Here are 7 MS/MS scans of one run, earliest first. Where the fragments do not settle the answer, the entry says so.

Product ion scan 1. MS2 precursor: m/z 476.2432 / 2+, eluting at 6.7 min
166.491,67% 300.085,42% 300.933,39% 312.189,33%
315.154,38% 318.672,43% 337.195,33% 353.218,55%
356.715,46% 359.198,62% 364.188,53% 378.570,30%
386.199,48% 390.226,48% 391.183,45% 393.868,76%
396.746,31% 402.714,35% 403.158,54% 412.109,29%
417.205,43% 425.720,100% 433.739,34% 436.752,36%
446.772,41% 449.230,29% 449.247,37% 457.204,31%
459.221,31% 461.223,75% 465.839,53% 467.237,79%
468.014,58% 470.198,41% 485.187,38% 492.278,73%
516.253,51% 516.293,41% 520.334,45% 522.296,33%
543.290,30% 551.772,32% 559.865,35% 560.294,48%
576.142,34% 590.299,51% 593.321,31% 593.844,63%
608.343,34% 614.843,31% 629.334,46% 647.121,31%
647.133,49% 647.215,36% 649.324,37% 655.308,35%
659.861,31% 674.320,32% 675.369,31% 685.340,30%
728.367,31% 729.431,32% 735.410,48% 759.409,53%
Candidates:
1) DTDKKPFT, 0.90
Modifications: none
Ion assignments: y6-H2O++ = 359.20, y3+ = 364.19, p-H2O++ = 467.24, y4+ = 492.28, b6+ = 685.34, y6+ = 735.41

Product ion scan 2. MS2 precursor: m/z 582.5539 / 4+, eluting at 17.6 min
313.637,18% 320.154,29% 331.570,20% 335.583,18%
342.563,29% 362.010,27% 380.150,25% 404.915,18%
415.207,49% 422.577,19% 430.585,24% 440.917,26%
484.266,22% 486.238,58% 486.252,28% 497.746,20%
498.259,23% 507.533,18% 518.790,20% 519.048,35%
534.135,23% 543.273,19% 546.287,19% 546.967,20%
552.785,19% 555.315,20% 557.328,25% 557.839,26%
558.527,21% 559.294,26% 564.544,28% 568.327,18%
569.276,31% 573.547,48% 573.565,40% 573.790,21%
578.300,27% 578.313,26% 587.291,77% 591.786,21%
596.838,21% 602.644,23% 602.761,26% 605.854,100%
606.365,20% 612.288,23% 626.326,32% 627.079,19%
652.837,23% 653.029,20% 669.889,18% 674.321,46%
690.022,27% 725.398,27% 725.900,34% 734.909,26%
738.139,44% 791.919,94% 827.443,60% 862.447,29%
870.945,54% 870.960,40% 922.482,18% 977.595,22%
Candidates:
1) GRNSATSADEQPHIGNYRLLK, 0.90
Modifications: none
Ion assignments: b4+ = 415.21, b5+ = 486.24, y9++ = 557.33, a6+ = 559.29, b6-H2O+ = 569.28, p-NH3++++ = 578.30, b6+ = 587.29, y10++ = 605.85, y11++ = 669.89, b7+ = 674.32, y12-H2O++ = 725.40, y12-NH3++ = 725.90, y13++ = 791.92, y14++ = 827.44, y15-NH3++ = 862.45, y15++ = 870.96

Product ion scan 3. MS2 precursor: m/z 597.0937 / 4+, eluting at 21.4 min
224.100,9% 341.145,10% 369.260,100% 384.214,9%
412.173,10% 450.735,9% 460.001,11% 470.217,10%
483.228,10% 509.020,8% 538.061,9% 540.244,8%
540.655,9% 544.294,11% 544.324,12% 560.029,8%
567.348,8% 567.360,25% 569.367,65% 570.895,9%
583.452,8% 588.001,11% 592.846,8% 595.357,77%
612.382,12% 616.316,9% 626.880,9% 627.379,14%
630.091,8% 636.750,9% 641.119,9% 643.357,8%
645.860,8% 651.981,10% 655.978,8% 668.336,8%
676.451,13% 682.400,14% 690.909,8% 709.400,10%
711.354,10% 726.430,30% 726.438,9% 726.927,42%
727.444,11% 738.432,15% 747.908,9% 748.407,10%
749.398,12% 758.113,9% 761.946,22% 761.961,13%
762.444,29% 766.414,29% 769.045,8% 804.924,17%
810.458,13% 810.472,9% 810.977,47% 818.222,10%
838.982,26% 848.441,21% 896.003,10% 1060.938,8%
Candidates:
1) RVIPENGPAAQDPHKVKRLLF, 0.99
Modifications: none
Ion assignments: int PEN = 341.15, b3+ = 369.26, y14+++ = 540.66, a5+ = 567.36, y9++ = 569.37, b5+ = 595.36, y10++ = 626.88, y5+ = 676.45, y11-NH3++ = 682.40, y11++ = 690.91, b6+ = 709.40, y12++ = 726.43, y12++ iso1 = 726.93, b7-H2O+ = 748.41, b7-NH3+ = 749.40, y13++ = 761.95, y13++ iso1 = 762.44, b7+ = 766.41, y14++ = 810.47, y15++ = 838.98, y16++ = 896.00

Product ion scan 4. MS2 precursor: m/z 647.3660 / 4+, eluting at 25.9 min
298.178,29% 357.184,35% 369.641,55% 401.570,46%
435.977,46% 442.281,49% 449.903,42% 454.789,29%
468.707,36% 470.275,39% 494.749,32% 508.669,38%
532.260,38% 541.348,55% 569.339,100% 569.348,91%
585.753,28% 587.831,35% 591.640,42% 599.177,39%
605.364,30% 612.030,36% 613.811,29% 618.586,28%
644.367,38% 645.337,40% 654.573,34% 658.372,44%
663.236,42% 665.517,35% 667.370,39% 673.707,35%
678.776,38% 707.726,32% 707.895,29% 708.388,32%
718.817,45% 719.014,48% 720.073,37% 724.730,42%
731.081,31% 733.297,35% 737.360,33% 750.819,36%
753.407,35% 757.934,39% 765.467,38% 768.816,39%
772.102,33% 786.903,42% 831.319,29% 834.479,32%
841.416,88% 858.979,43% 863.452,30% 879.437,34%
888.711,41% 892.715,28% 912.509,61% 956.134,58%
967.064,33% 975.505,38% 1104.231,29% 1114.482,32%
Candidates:
1) RAEIVPVTTTVLDDKGDKKTITVS, 0.60
Ion assignments: b3+ = 357.18, b4+ = 470.28, a5+ = 541.35, b5+ = 569.34, y12-NH3++ = 645.34, b7+ = 765.47

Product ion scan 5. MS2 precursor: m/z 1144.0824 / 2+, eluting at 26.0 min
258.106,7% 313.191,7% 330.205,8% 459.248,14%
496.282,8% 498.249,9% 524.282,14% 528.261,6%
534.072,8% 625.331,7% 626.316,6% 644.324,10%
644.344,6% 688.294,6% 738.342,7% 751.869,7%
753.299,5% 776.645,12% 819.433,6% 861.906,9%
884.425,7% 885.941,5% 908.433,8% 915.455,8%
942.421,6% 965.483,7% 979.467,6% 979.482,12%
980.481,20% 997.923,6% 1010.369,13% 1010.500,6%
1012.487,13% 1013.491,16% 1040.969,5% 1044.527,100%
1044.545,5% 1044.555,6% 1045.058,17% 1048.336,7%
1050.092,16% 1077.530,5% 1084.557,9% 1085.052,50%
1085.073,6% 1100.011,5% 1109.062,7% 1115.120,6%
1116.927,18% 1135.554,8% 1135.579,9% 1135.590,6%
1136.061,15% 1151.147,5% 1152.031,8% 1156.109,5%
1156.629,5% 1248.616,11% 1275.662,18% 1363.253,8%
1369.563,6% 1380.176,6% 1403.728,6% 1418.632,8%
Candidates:
1) AQPQVTMQQPAVHVQGQEPLT, 0.90
Modifications: none
Ion assignments: y3+ = 330.21, y4+ = 459.25, b5+ = 524.28, b6+ = 625.33, y6-H2O+ = 626.32, y6+ = 644.32, b8+ = 884.43, b18++ = 979.48, b9+ = 1012.49, b9+ iso1 = 1013.49, y19++ = 1044.53, b20++ = 1084.56, p-NH3++ = 1135.55, p-NH3++ iso1 = 1136.06, y12+ = 1275.66, y13+ = 1403.73

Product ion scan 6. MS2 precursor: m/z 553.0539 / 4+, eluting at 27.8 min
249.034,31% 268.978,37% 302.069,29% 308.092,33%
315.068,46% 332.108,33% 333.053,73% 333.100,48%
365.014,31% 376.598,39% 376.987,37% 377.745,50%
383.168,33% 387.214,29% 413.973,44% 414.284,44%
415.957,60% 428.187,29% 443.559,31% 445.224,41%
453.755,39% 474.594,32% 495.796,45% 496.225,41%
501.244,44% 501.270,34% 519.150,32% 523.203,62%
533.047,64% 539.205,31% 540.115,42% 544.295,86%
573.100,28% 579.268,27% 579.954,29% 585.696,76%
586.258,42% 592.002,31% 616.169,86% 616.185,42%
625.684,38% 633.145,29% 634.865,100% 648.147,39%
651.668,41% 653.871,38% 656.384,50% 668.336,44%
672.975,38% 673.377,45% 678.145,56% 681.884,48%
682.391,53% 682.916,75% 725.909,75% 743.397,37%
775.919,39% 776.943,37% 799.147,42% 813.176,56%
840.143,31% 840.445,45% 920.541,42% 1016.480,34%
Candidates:
1) KMGQLTTSGAMLANVFQRKK, 0.60
Ion assignments: y3-NH3+ = 414.28, b4+ = 445.22, y8++ = 495.80, y12-NH3++ = 673.38, y12++ = 681.88, y12++ iso1 = 682.39, y14++ = 775.92

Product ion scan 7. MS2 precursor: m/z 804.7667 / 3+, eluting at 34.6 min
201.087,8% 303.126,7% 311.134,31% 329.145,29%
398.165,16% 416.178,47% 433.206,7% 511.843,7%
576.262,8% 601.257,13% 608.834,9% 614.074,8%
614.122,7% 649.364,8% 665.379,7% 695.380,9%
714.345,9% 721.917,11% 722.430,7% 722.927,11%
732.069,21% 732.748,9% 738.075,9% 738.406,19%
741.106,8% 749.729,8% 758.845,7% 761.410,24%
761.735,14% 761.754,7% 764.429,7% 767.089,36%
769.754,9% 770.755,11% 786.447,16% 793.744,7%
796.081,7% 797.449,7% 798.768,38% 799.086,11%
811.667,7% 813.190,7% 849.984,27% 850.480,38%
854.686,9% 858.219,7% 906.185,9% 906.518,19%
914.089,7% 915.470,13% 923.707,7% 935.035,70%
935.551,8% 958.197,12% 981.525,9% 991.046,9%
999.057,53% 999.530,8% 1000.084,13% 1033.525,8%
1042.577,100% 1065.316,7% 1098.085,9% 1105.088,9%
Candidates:
1) (ac)-ASQSQGIQQLLQAEKRAAEKVS, 0.90
Modifications: acetylation on the N-terminus
Ion assignments: b2+ = 201.09, b3-H2O+ = 311.13, b3+ = 329.15, b4-H2O+ = 398.17, b4+ = 416.18, b6+ = 601.26, y11++ = 608.83, y12++ = 665.38, b7+ = 714.35, y13++ = 721.92, y20+++ = 738.08, y20+++ iso1 = 738.41, y21+++ = 767.09, p-H2O+++ = 798.77, p-NH3+++ = 799.09, y15++ = 849.98, y15++ iso1 = 850.48, y16++ = 906.52, y17++ = 935.04, y18++ = 999.06, y19++ = 1042.58, y20-NH3++ = 1098.09

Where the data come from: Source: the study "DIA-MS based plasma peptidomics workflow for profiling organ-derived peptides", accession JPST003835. The material is from Mus musculus. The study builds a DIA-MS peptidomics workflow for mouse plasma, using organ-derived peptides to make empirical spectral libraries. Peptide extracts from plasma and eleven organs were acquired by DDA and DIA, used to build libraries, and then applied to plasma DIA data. Sample conditions: material: kidney; extract: endogenous peptide extract. These are peptides measured without any protease digest. Instrument: timsTOF HT.